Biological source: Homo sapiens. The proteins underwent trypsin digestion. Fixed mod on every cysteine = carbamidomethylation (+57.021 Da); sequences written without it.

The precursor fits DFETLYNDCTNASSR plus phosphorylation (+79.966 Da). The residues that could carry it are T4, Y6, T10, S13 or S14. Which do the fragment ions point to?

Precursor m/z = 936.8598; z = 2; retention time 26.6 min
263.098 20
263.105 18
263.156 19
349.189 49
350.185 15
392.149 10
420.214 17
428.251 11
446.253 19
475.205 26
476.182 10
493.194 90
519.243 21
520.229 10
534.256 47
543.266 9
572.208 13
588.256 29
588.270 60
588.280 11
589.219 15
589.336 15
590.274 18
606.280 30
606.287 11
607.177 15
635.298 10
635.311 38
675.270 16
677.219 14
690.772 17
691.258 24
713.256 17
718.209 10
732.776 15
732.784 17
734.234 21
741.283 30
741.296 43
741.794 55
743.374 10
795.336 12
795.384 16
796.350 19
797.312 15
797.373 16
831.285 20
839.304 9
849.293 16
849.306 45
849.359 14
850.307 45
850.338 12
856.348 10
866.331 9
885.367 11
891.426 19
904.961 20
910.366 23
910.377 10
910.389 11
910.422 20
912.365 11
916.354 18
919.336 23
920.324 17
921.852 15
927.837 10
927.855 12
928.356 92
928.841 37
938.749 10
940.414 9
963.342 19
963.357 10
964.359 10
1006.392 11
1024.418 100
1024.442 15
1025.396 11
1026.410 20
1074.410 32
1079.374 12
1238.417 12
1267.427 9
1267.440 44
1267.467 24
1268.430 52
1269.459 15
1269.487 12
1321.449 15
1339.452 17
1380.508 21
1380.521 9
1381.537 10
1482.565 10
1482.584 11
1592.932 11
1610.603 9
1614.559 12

The residue carrying it is Y6: DFETLY(ph)NDCTNASSR. Judged by b4+ at 493.194, b5+ at 606.280 and y10+ at 1267.440, the fit is to Y6 and not to T4. The signal assigned to y6+ at 635.311, b6+ at 849.306 and y9+ at 1024.418 is compatible with Y6 and not with T10. The observation of y3+ at 349.189, y5+ at 534.256 and y9+ at 1024.418 is consistent with Y6 and inconsistent with S13.

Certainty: 0.99
Interpreted peaks:
m/z 263.105: b2+
m/z 349.189: y3+
m/z 392.149: b3+
m/z 420.214: y4+
m/z 493.194: b4+
m/z 534.256: y5+
m/z 572.208: TLY(ph)N internal
m/z 588.270: b5-H2O+
m/z 606.280: b5+
m/z 635.311: y6+
m/z 690.772: y11++
m/z 732.776: y12-NH3++
m/z 741.296: y12++
m/z 741.794: y12++ iso1
m/z 795.336: y7+
m/z 797.312: y13-NH3++
m/z 831.285: b6-H2O+
m/z 849.306: b6+
m/z 850.307: b6+ iso1
m/z 910.366: y8+
m/z 927.855: p-H2O++
m/z 928.356: p-NH3++
m/z 963.342: b7+
m/z 1006.392: y9-H2O+
m/z 1024.418: y9+
m/z 1238.417: b9+
m/z 1267.440: y10+
m/z 1321.449: b10-H2O+
m/z 1339.452: b10+
m/z 1380.521: y11+
m/z 1610.603: y13+